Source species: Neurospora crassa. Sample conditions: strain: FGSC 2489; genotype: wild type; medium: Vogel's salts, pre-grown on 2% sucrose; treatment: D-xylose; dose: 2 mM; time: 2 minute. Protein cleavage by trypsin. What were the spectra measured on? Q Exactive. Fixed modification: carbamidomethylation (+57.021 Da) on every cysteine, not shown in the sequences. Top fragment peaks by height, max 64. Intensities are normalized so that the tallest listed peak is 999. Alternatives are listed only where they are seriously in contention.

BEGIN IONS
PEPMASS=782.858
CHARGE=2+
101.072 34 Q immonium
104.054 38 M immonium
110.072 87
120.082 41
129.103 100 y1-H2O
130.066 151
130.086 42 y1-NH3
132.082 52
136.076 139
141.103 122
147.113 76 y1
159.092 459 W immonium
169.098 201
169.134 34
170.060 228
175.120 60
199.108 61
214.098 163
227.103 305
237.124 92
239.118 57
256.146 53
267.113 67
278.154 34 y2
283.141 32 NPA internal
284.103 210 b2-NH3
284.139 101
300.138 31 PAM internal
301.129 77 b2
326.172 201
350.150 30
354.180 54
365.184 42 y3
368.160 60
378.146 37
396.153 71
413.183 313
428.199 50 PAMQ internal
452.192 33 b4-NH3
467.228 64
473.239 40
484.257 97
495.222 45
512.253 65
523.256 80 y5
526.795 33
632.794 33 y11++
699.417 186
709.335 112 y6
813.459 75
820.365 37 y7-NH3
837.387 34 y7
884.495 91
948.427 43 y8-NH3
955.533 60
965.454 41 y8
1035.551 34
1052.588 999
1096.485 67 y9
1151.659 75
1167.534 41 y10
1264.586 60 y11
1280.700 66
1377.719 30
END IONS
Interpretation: WNPAMQQWGTSMK (firm)
PTMs: none | Theoretical neutral mass: 1563.6963 Da | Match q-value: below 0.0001 | Protein: Isopenicillin N synthase-like Fe(2+) 2OG dioxygenase domain-containing protein (NCU07539, Q7S309) | Precursor neutral mass: 1563.701 Da | Residues the ladder does not order: W1-N2, G9-T10